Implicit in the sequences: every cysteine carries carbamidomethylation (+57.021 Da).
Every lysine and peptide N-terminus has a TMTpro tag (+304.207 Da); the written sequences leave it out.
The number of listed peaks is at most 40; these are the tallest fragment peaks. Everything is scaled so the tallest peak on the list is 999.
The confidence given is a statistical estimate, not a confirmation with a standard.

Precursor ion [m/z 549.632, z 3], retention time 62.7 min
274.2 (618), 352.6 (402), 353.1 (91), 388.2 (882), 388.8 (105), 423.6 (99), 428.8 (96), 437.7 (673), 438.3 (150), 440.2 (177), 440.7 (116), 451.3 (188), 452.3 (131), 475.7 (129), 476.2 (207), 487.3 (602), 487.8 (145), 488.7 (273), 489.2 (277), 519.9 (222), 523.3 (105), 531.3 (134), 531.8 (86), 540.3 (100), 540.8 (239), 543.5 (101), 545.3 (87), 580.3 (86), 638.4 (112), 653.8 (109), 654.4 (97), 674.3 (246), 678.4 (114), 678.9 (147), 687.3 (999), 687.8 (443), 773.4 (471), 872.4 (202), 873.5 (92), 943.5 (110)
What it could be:
- FDHAVVEGVDVR, probability 99%
Monoisotopic mass: 1645.8749 Da
Intensity explained: 61%
Backbone bonds with an ion: 8 of 11
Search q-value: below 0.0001
Protein: Peptide deformylase (def, A0A291Q1G3)
Taxon: Streptomyces formicae
Neutral mass: 1645.874 Da
Marked peaks: 274.2 [y2], 545.3 [y5], 674.3 [y6], 773.4 [y7], 872.4 [y8], 943.5 [y9], 540.8 [y10 2+], 352.6 [b3 2+], 388.2 [b4 2+], 437.7 [b5 2+], 487.3 [b6 2+], 580.3 [b8 2+], 687.3 [b10 2+], 531.8 [y10-H2O 2+], 678.4 [b10-H2O 2+], 873.5 [y8 M+1]

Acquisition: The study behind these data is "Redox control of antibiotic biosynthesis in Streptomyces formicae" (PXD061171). The sample is from Streptomyces formicae. Conditions of this sample: material: whole-cell biomass; medium: SFM agar; time: 5 days growth. Protease: trypsin. The instrument was Orbitrap Eclipse, and the fragmentation method was CID. Fragment masses are of low resolution, good to about 0.5 m/z.